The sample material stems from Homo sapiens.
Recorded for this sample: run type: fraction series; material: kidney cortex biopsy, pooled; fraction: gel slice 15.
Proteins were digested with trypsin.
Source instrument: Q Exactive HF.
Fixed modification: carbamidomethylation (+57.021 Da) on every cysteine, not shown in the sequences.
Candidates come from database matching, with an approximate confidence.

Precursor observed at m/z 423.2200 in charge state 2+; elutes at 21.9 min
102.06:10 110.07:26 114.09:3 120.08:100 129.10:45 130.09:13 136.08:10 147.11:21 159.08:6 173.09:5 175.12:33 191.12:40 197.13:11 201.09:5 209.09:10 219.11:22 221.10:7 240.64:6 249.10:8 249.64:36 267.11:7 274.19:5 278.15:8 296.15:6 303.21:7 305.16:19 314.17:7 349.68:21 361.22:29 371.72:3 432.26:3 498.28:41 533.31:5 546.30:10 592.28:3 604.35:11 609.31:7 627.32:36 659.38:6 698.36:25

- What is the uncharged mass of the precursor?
  Taking the proton mass 1.00728 off the m/z and then multiplying by 2 gives 844.425 Da.

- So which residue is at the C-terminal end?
  That is arginine (R).

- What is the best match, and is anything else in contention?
    FAEHSVR (0.90)

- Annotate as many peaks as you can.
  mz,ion
102.06,immonium E
110.07,immonium H
120.08,immonium F
173.09,internal-AE-CO
175.12,y(1)
191.12,a(2)
201.09,internal-AE
219.11,b(2)
240.64,y(4)-H2O++
249.10,internal-EH-H2O
249.64,y(4)++
267.11,internal-EH
274.19,y(2)
305.16,y(5)-H2O++
314.17,y(5)++
349.68,y(6)++
361.22,y(3)
498.28,y(4)
609.31,y(5)-H2O
627.32,y(5)
698.36,y(6)

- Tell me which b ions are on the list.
  b2.

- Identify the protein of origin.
  Evolutionarily conserved signaling intermediate in Toll pathway, mitochondrial (ECSIT, Q9BQ95), residues 96 to 102.